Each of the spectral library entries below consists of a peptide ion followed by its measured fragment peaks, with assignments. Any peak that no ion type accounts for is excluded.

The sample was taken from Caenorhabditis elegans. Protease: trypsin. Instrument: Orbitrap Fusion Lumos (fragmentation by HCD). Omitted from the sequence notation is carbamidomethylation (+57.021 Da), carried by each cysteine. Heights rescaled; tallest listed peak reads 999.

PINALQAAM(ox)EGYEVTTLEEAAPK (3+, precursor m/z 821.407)
129.103 242 y1-H2O
136.076 532 Y immonium
147.113 233 y1
183.151 297 a2
240.136 238 int. AAP
244.167 999 y2
315.207 400 y3
325.189 358 b3
396.225 423 b4
637.366 444 b6
644.319 396 y6
757.418 285 y7
779.441 434 b8
858.460 480 y8
959.508 958 y9
1055.509 249 b10
1058.577 372 y10
1059.574 447 y10 13C
1112.539 384 b11
1187.609 317 y11
Confidence: 99%